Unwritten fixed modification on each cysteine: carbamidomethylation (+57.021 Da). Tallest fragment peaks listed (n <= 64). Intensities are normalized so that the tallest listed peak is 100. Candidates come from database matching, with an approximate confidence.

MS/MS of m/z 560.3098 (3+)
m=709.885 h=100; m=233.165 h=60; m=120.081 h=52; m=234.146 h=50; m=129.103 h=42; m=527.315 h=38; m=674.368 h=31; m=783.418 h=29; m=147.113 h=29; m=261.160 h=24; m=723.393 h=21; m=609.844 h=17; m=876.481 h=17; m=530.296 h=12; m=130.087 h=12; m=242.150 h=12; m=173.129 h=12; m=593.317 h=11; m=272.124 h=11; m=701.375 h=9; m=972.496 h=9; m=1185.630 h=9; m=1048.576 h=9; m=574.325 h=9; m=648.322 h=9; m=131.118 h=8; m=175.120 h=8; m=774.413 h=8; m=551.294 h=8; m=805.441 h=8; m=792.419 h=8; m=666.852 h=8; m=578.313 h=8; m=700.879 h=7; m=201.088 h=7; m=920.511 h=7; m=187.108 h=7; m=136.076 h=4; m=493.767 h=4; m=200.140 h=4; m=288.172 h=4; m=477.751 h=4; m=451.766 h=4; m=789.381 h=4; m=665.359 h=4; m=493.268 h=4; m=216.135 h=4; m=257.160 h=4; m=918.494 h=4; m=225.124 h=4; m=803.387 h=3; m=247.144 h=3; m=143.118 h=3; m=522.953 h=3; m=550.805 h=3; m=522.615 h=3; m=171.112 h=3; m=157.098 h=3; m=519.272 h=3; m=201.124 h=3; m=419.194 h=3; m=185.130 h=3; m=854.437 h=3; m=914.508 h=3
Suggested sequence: LFAEAVQKSRTVDSK
Confidence: 99%
Formula: C73H123N21O24; Calculated monoisotopic mass: 1677.9050 Da; Share of listed intensity explained: 71%; Cleavages seen: 10 of 14; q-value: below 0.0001; From protein: Carbamoyl-phosphate synthase [ammonia], mitochondrial (Cps1, Q8C196); Position in protein: 1472-1486; Taxon: Mus musculus; Measured neutral mass: 1677.908 Da; Order not fixed by the main ion series: S9-D13
Labelled peaks:
120.081 → imm F
129.103 → y1-H2O
130.087 → y1-NH3
143.118 → internal AV-CO
147.113 → y1
171.112 → internal AV
173.129 → internal TV-CO
201.088 → internal AE
201.124 → internal TV
216.135 → y2-H2O
233.165 → a2
234.146 → y2
257.160 → internal QK
261.160 → b2
272.124 → internal AEA
419.194 → internal FAEA
522.615 → y14^3
522.953 → y14^3 13C
574.325 → y10^2
609.844 → y11^2
665.359 → y12-H2O^2
674.368 → y12^2
700.879 → y13-H2O^2
701.375 → y13-NH3^2
709.885 → y13^2
723.393 → b13^2
774.413 → y7-H2O
783.418 → y14^2
792.419 → y7
920.511 → y8
1048.576 → y9

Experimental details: Species of origin: Mus musculus. The sample: material: primary hepatocytes; genotype: liver-specific Cluh knockout. Protein cleavage by trypsin. The mass spectrometer used was Q Exactive, with HCD as the fragmentation method.